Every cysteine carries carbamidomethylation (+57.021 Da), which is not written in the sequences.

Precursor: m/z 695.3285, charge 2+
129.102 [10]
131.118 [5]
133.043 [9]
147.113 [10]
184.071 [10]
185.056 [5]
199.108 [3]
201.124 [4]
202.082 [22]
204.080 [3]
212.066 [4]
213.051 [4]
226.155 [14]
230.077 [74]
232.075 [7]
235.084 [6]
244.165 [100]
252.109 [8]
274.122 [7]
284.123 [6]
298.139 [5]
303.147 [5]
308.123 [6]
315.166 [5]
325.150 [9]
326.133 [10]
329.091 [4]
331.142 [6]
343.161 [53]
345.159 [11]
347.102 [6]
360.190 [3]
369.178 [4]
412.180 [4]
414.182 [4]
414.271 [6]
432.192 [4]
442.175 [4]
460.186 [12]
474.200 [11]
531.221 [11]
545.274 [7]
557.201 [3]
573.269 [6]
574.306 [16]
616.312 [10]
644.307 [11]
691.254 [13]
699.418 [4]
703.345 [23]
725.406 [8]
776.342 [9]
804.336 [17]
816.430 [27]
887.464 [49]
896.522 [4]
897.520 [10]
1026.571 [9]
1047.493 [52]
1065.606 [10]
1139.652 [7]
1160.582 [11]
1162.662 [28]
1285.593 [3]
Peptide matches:
  NDLCALECGIPK (confidence 99%)
Chemical formula: C57H96N16O20S2
Monoisotopic mass: 1388.6428 Da
Precursor mass error: -0.3 ppm
Cleavages seen: 9 of 11
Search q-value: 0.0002
Measured neutral mass: 1388.642 Da
Labelled peaks:
* 129.102 = y1-H2O+
* 133.043 = imm(C(cam))
* 147.113 = y1+
* 202.082 = a2+
* 204.080 = internal-CA-CO
* 212.066 = b2-H2O+
* 213.051 = b2-NH3+
* 226.155 = y2-H2O+
* 230.077 = b2+
* 232.075 = internal-CA
* 244.165 = y2+
* 274.122 = internal-LC
* 315.166 = a3+
* 325.150 = b3-H2O+
* 326.133 = b3-NH3+
* 329.091 = internal-ECG-H2O
* 331.142 = internal-CGI
* 343.161 = b3+
* 345.159 = internal-LCA
* 347.102 = internal-ECG
* 414.271 = y4+
* 460.186 = internal-DLCA
* 474.200 = internal-CALE
* 557.201 = b5-NH3+
* 574.306 = y5+
* 703.345 = y6+
* 816.430 = y7+
* 887.464 = y8+
* 1047.493 = y9+
* 1160.582 = y10+

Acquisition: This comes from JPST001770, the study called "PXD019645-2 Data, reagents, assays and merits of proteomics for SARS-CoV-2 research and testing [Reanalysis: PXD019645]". Proteins were digested with trypsin. The mass spectrometer used for acquisition was Orbitrap Fusion Lumos.